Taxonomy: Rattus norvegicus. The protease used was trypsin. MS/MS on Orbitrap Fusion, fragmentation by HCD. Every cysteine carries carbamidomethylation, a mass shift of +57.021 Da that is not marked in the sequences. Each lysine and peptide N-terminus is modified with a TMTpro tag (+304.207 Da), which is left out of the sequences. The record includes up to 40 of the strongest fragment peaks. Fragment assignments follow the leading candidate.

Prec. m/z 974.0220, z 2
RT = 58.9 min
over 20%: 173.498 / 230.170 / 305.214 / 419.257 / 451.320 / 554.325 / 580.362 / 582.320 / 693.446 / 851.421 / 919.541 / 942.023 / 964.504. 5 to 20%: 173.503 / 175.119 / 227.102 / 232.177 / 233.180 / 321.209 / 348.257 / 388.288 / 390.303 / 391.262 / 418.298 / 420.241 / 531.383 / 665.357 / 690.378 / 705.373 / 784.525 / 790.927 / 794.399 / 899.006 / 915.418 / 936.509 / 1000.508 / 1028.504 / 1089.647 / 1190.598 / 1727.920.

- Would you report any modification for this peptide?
  Yes (oxidation on M3).

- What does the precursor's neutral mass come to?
  Applying (m/z − 1.00728) × 2 yields 1946.029 Da.

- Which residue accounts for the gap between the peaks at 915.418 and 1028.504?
  The match is leucine or isoleucine (L/I): gap 113.086, residue mass 113.084.

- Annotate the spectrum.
  y5 919.541
y1 451.320
b6-CH4SO 964.504
parent-CH4SO^2 942.023
b1 419.257
a2 554.325
tag ion 305.214
y3 693.446
b5-CH4SO 851.421
y2 580.362
b2 582.320
b6 1028.504
b5 915.418
b4-CH4SO 794.399
a6 1000.508
b3-CH4SO 665.357
b8-CH4SO 1190.598
internal PE 227.102
a1 391.262
y7 1089.647

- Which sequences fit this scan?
  1. NYM[Oxidation]EGLPELEK (confident)

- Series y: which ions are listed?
  y1, y2, y3, y5 and y7.